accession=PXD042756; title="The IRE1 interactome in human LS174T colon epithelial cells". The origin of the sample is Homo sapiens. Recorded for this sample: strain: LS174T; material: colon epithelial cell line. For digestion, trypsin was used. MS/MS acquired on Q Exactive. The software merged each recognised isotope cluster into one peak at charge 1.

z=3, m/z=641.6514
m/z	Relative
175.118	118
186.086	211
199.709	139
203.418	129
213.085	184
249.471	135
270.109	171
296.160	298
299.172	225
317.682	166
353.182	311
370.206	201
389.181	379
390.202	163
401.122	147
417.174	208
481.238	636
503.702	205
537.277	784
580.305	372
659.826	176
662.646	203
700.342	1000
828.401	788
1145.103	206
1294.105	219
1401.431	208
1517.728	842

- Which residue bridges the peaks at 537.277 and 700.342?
  Here the gap is 163.065, a match for tyrosine (Y) with its residue mass of 163.063.

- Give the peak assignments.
  700.342 = y5, 828.401 = y6, 537.277 = y4, 481.238 = b5, 580.305 = b6, 353.182 = b4, 296.160 = b3, 299.172 = int(LGQ), 186.086 = int(GQ), 417.174 = int(PDGF), 370.206 = int(ALGQ), 213.085 = int(PD), 270.109 = int(PDG), 390.202 = y3, 175.118 = y1

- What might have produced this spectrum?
  [-17.0265]-QALGQVPDGFVQYFTNR (0.99)

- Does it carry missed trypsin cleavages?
  The peptide contains none.

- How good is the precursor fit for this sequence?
  That is an error of +0.1 ppm, since the calculated m/z is 641.6514.

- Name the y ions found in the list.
  y1, y3, y4, y5 and y6.

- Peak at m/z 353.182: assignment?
  The annotation at m/z 353.182 is b4, which stands for the first 4 residues (QALG), charge 1+.